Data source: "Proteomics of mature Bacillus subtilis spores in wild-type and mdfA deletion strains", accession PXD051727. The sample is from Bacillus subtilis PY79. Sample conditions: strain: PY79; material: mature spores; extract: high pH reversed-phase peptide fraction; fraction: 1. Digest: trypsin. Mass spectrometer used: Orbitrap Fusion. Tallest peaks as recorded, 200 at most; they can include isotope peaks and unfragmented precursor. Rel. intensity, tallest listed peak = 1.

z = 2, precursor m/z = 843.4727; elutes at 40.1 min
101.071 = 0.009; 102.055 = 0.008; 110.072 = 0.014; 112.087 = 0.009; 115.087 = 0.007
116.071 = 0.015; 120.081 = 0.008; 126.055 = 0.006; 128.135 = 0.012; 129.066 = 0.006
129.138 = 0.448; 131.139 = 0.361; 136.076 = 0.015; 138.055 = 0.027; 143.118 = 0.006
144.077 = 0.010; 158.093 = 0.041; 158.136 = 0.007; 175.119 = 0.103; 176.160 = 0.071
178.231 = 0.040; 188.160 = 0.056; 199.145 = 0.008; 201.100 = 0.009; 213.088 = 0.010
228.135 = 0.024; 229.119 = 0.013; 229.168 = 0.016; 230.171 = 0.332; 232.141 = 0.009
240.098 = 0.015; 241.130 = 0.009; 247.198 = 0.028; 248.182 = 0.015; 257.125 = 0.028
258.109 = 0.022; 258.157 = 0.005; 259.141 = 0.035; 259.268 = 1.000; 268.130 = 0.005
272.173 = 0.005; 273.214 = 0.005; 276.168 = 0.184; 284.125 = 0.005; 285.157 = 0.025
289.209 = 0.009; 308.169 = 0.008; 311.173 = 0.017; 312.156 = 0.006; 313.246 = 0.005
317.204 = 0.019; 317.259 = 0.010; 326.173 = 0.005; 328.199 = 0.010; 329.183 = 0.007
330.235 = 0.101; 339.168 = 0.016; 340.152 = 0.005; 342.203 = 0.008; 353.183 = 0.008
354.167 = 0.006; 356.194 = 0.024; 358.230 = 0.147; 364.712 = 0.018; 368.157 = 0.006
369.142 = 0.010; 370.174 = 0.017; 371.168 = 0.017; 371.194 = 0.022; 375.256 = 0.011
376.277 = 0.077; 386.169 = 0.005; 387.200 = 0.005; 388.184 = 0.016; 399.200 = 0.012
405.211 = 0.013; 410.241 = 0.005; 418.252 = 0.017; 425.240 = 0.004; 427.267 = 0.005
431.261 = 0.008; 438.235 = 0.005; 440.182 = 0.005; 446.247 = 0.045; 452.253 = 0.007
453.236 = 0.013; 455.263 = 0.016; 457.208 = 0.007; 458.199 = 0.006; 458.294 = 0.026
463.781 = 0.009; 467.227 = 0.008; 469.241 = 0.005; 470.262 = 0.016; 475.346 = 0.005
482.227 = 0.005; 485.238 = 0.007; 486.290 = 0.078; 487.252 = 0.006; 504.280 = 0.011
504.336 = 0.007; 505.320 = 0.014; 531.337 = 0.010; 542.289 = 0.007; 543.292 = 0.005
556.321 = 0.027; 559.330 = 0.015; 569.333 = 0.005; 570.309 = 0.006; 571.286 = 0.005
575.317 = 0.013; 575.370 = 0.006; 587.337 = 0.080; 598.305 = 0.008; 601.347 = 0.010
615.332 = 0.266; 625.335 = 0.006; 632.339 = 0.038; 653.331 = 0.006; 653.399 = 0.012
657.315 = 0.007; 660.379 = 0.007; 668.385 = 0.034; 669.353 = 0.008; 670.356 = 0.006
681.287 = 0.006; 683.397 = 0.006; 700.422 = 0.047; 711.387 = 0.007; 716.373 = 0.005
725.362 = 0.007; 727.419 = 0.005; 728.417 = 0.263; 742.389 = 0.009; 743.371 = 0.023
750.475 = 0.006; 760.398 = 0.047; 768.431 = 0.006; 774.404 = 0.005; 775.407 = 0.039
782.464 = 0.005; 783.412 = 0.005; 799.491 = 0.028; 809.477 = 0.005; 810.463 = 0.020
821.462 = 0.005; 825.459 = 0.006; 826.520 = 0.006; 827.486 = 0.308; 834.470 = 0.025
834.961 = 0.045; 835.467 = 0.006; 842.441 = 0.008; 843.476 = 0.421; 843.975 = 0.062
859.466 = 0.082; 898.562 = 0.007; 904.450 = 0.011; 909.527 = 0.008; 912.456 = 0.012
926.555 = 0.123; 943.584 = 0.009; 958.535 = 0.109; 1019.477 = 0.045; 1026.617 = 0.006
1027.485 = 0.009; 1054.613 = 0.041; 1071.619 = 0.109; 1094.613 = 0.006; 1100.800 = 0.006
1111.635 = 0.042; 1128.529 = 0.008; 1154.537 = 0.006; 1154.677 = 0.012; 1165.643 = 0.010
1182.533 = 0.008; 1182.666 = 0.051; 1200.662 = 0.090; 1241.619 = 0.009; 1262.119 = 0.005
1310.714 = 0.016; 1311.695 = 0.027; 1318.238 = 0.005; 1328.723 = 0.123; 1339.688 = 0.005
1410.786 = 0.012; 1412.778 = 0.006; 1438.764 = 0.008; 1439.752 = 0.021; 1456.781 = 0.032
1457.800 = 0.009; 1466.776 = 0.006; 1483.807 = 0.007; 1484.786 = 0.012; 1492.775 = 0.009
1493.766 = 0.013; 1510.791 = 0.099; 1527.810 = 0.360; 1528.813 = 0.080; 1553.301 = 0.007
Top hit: [TMT6plex]-QQEIVVQGAVETR - very strong
Elemental formula: C69[13C]4H125N20[15N]O24
Monoisotopic mass: 1684.9311 Da
Error: -0.1 ppm
Explained intensity: 61%
Organism: Bacillus subtilis
Assigned peaks:
| m/z | ion |
|---|---|
| 101.071 | Imm-Q |
| 102.055 | Imm-E |
| 112.087 | Imm-R-NH3 |
| 128.135 | reporter ion |
| 129.066 | int GA |
| 129.138 | reporter ion |
| 131.139 | reporter ion |
| 158.093 | y1-NH3 |
| 175.119 | y1 |
| 199.145 | int VV |
| 228.135 | int VQ |
| 229.119 | int VE |
| 230.171 | cleaved tag |
| 240.098 | int QE-H2O |
| 257.125 | int QGA |
| 258.109 | int QE |
| 258.157 | y2-H2O |
| 259.141 | y2-NH3 |
| 276.168 | y2 |
| 285.157 | int VQG |
| 330.235 | a1 |
| 342.203 | int EIV |
| 353.183 | int QEI-H2O |
| 356.194 | int VQGA |
| 358.230 | b1 |
| 371.194 | int QEI |
| 387.200 | y3-H2O |
| 388.184 | y3-NH3 |
| 405.211 | y3 |
| 458.294 | a2 |
| 470.262 | int QEIV |
| 486.290 | b2 |
| 487.252 | y4-NH3 |
| 504.280 | y4 |
| 575.317 | y5 |
| 587.337 | a3 |
| 598.305 | b3-NH3 |
| 615.332 | b3 |
| 632.339 | y6 |
| 700.422 | a4 |
| 711.387 | b4-NH3 |
| 728.417 | b4 |
| 742.389 | y7-H2O |
| 743.371 | y7-NH3 |
| 760.398 | y7 |
| 799.491 | a5 |
| 809.477 | b5-H2O |
| 810.463 | b5-NH3 |
| 827.486 | b5 |
| 834.470 | precursor-H2O^2 |
| 834.961 | precursor-NH3^2 |
| 835.467 | precursor-NH3^2 iso1 |
| 843.476 | precursor^2 |
| 843.975 | precursor^2 iso1 |
| 859.466 | y8 |
| 898.562 | a6 |
| 909.527 | b6-NH3 |
| 926.555 | b6 |
| 958.535 | y9 |
| 1026.617 | a7 |
| 1054.613 | b7 |
| 1071.619 | y10 |
| 1094.613 | b8-NH3 |
| 1111.635 | b8 |
| 1154.677 | a9 |
| 1165.643 | b9-NH3 |
| 1182.666 | b9 |
| 1200.662 | y11 |
| 1310.714 | y12-H2O |
| 1311.695 | y12-NH3 |
| 1328.723 | y12 |
| 1410.786 | b11 |